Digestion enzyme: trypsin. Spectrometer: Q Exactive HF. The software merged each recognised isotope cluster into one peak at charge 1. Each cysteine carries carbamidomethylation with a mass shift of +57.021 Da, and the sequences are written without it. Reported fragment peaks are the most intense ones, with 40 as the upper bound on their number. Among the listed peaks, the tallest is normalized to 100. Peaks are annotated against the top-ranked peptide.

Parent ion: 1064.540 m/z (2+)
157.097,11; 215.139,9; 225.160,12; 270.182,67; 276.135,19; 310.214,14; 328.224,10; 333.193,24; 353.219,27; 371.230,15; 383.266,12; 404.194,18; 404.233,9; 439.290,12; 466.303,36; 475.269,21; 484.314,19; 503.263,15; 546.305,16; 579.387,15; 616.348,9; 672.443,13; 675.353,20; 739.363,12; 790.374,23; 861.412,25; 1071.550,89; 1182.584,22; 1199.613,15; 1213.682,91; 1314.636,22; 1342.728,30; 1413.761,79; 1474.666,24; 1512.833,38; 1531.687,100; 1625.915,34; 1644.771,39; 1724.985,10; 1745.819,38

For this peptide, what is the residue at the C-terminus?
K (lysine).

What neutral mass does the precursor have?
Applying (m/z − 1.00728) × 2 yields 2127.065 Da.

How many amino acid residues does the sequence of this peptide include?
Its length is 20 residues.

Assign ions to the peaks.
y2 +WK at 333.193 | y3 +A at 404.233 | y4 +A at 475.269 | y5 +A at 546.305 | y6 +E at 675.353 | y7 +D at 790.374 | y8 +A at 861.412 | y10 +PL at 1071.550 | y11 +Q at 1199.613 | y12 +D at 1314.636 | y13 +C at 1474.666 | y14 +G at 1531.687 | y15 +L at 1644.771 | y16 +T at 1745.819 | b2 +GV at 157.097 | b3 +L at 270.182 | b4 +L at 383.266 | b5 +T at 484.314 | y11-NH3 at 1182.584 | b5-H2O at 466.303 | b6-H2O at 579.387 | LT internal at 215.139 | LLT-H2O internal at 310.214 | LLT internal at 328.224

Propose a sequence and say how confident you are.
GVLLTLGCDQPLADEAAAWK - 0.99

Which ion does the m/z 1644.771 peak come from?
m/z 1644.771 corresponds to y15, i.e. the last 15 residues (LGCDQPLADEAAAWK), charge 1+.